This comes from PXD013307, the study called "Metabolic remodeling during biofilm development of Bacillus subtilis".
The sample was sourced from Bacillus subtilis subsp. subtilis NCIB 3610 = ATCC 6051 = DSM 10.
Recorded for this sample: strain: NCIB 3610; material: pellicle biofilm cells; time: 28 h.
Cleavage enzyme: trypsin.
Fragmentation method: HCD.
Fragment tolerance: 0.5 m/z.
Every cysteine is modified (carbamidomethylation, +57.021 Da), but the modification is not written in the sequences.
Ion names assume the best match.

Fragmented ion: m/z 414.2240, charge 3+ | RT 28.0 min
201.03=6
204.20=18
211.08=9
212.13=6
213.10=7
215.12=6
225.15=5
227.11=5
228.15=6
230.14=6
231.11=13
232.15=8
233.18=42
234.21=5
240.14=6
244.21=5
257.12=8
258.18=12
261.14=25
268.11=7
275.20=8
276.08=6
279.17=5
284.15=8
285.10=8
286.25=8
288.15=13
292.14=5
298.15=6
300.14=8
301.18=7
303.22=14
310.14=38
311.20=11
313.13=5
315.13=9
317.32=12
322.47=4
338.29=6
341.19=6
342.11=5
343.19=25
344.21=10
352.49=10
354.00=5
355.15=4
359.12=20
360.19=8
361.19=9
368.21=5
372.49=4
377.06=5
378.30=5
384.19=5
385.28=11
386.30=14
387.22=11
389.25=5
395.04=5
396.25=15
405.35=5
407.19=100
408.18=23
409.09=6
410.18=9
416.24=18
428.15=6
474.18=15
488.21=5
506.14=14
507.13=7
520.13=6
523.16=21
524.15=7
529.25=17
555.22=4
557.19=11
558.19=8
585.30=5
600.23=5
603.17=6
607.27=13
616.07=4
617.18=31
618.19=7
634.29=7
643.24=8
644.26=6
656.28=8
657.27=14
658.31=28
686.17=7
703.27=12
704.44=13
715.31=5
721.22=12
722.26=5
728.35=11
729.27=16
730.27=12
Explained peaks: [(310.14, "y2"), (407.19, "y3"), (204.20, "y3++"), (607.27, "y5"), (557.19, "y9++"), (230.14, "b2"), (359.12, "b3"), (634.29, "b5"), (721.22, "b6"), (361.19, "b6++"), (488.21, "b4-H2O"), (703.27, "b6-H2O"), (506.14, "b4 or y8++"), (408.18, "y3 iso1"), (722.26, "b6 iso1")]
Potential peptides:
* KTEFQSIPYK, probability 99%
Modifications: none | Theoretical neutral mass: 1239.6499 Da | Intensity explained: 27% | Backbone bonds with an ion: 7 of 9 | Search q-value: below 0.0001 | Protein: Uncharacterized protein YjqA (yjqA, O34593) | Location: 63-72 | Taxon: Bacillus subtilis | Order not shown by the fragments: F4-Q5, Y9-K10